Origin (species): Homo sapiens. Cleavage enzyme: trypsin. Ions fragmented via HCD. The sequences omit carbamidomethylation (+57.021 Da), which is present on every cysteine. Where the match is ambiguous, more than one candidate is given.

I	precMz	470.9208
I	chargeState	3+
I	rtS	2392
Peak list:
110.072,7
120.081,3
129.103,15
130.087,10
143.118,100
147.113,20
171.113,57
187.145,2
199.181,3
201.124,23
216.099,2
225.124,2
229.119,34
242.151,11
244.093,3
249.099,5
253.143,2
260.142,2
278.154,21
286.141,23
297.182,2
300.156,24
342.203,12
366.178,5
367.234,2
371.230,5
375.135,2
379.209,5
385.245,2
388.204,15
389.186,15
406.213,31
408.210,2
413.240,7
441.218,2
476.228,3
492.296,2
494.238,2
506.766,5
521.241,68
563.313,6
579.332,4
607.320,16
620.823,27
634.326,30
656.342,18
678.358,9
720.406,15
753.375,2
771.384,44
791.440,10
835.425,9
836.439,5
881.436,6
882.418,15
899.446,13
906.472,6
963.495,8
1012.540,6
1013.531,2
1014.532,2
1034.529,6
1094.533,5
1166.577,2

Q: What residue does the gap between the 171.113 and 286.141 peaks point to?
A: The separation is 115.028, consistent with aspartate (D) at residue mass 115.027.

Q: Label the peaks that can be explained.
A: {"y_1": 147.11, "y_2": 278.15, "y_3": 406.21, "y_4": 521.24, "y_5": 634.33, "y_6": 771.38, "y_7": 899.45, "y_8++": 506.77, "y_9++": 563.31, "y_10++": 620.82, "y_11++": 656.34, "b_2": 171.11, "b_3": 286.14, "y_1-H2O": 129.10, "y_1-NH3": 130.09, "y_2-H2O": 260.14, "y_3-H2O": 388.20, "y_3-NH3": 389.19, "y_7-NH3": 882.42, "a_2": 143.12, "internal DL-CO": 201.12, "internal N(deam)Q-CO": 216.10, "internal DL": 229.12, "internal LQ": 242.15, "internal N(deam)Q": 244.09, "internal ADL": 300.16, "internal DLL": 342.20, "internal HIN(deam)": 366.18, "internal N(deam)QM": 375.14, "internal LQH": 379.21, "internal ADLL": 413.24, "internal LLQH": 492.30, "internal QHIN(deam)": 494.24, "Imm-H": 110.07}

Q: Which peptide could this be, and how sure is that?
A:
1. VADLLQHIN(deam)QMK [0.99]

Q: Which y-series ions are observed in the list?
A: y1, y2, y3, y4, y5, y6, y7, y8, y9, y10 and y11.